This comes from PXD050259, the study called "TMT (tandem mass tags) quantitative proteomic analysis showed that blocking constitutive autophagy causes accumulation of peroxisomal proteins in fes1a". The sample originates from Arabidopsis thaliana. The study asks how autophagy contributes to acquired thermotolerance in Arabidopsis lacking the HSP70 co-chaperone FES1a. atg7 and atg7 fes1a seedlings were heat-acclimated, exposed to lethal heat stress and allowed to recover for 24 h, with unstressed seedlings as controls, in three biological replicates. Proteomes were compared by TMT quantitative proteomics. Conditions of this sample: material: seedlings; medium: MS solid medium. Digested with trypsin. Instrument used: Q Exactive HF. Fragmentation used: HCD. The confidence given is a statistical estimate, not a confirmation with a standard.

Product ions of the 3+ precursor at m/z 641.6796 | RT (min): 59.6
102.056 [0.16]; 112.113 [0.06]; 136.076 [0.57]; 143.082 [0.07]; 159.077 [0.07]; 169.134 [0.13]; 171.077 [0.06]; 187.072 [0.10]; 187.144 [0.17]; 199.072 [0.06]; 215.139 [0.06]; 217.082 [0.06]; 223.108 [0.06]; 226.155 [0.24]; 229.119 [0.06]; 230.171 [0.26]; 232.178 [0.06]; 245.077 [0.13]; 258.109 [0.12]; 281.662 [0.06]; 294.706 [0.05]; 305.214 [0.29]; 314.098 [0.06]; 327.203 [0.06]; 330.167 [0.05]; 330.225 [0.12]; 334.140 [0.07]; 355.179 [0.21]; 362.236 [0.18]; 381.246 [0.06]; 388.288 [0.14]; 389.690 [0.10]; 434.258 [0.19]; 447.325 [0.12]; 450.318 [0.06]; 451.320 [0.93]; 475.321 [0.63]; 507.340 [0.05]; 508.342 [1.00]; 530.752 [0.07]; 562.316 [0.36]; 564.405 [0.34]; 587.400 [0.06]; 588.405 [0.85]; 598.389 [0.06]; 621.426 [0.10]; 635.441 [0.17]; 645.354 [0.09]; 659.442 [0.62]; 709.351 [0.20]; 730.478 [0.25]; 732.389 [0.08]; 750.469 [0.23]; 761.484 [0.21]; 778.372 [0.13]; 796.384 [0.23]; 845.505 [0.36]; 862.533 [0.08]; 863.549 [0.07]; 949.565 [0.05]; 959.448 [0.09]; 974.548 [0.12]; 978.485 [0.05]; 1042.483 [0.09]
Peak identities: 451.320 is y1 +K[+304.2071]; 564.405 is y2 +L; 635.441 is y3 +A; 750.469 is y4 +D; 863.549 is y5 +I; 434.258 is b1 +[+304.2071]-E; 562.316 is b2 +Q; 709.351 is b3 +M[+15.9949]; 796.384 is b4 +S; 959.448 is b5 +Y; 645.354 is b3-CH4SO; 732.389 is b4-CH4SO; 778.372 is b4-H2O; 1042.483 is b6-H2O; 330.167 is int TID; 102.056 is imm. E; 136.076 is imm. Y; 305.214 is cleaved tag
Candidate sequences:
1. [+304.2071]-EQM[+15.9949]SYTIDALK[+304.2071] (confidence 0.90)
Modifications: a TMTpro tag on the N-terminus, oxidation on M3 and a TMTpro tag on K11
Molecular formula: C72[13C]14H141N15[15N]4O27S
Monoisotopic mass: 1922.0316 Da
Precursor mass error: -7.6 ppm
Explained intensity: 36%
Residues whose order the peaks leave open: none